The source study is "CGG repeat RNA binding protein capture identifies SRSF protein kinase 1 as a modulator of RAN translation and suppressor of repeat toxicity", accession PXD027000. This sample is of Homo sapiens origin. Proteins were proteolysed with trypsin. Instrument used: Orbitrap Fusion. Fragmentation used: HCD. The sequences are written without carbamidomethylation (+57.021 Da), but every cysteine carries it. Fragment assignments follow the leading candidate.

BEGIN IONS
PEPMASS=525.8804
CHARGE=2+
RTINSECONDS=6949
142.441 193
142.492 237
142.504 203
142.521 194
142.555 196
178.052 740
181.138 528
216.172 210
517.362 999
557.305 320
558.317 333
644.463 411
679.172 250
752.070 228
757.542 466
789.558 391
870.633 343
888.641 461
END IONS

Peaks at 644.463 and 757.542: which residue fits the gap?
The spacing of 113.079 matches leucine or isoleucine (L/I), whose residue mass is 113.084.

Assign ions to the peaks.
181.138 -> y1+, 789.558 -> y7+, 888.641 -> y8+, 644.463 -> b6+, 757.542 -> b7+, 870.633 -> b8+, 517.362 -> parent-NH3++

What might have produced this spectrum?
{"R[+6.0201]VLGLVLLR[+6.0201]": "99%"}

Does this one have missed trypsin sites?
None were missed.

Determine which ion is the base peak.
m/z 517.362 represents parent-NH3++, namely the whole peptide after loss of ammonia.